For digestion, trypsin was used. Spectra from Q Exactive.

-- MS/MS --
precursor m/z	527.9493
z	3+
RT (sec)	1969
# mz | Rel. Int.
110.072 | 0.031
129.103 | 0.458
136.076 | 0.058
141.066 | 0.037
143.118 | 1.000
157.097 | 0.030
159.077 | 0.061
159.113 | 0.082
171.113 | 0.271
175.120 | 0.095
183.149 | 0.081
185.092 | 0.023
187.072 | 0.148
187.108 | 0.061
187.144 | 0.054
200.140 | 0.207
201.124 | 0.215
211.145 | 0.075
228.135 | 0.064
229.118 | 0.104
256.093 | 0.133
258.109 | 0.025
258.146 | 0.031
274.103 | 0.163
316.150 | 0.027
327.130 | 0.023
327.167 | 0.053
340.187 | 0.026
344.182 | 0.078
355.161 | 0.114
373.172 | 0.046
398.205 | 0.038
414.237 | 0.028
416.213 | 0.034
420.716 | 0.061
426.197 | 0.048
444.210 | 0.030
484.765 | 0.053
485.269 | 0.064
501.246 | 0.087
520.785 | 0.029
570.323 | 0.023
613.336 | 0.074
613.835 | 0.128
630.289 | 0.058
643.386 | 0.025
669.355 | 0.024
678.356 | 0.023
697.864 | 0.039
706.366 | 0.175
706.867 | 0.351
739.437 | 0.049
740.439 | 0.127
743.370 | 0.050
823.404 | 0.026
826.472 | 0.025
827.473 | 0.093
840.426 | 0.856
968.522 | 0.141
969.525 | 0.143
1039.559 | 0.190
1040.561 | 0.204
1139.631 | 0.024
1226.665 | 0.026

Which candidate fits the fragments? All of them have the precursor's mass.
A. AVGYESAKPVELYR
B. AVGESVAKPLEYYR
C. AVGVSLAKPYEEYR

B, which is AVGESVAKPLEYYR. Matched b and y ions per candidate: 5 for A, 14 for B and 5 for C.

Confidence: 99%
Fragment ions:
129.103	internal VG-CO
136.076	immonium Y
143.118	a2
157.097	internal VG
159.077	internal GE-CO
159.113	internal SV-CO
171.113	b2
175.120	y1
183.149	internal PL-CO
187.072	internal GE
187.108	internal SV
200.140	a3
211.145	internal PL
228.135	b3
256.093	internal GES-H2O
258.146	internal SVA
274.103	internal GES
316.150	internal ESV
340.187	internal PLE
373.172	internal VGES
416.213	a5
420.716	y6^2+
426.197	b5-H2O
444.210	b5
484.765	y7^2+
485.269	y7^2+ iso1
501.246	y3
613.336	y10^2+
630.289	y4
706.366	y12^2+
743.370	y5
823.404	y6-NH3
840.426	y6
968.522	y7
969.525	y7 iso1
1039.559	y8
1040.561	y8 iso1